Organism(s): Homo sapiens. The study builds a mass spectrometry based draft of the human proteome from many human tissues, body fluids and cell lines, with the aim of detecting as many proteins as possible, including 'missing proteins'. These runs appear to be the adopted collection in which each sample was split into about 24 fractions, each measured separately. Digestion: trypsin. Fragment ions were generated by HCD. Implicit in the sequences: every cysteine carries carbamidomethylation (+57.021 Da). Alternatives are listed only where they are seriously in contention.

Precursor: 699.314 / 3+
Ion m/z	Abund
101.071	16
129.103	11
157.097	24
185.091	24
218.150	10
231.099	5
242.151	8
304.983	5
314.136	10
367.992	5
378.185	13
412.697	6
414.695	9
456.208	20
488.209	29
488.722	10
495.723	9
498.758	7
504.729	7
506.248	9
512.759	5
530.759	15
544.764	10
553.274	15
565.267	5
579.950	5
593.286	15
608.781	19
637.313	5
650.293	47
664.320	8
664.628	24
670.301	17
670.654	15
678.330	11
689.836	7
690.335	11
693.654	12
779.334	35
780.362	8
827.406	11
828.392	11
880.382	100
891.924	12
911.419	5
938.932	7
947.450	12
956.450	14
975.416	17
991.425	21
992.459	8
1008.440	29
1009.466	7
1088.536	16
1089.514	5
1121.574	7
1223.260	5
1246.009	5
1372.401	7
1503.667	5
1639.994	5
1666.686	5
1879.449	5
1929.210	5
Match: SPEEKQEM[Oxidation]LQTEGSQCAK
Conf.: 99%
Lower-ranked matches: none in contention
Modified residues: oxidation on M8
Backbone bonds with an ion: 13 of 17
Neutral mass: 2094.920 Da
Identified fragments:
101.07: imm Q
129.10: y1-H2O
157.10: a2
185.09: b2
218.15: y2
231.10: int TE
242.15: int LQ
314.14: b3
378.19: y3
414.70: b7^2
488.21: b8^2
495.72: y9-H2O^2
504.73: y9^2
506.25: y4
608.78: b10^2
650.29: y6
670.30: y17^3
779.33: y7
880.38: y8
911.42: b8-CH4SO
975.42: b8
991.43: y9-NH3
1008.44: y9
1503.67: b13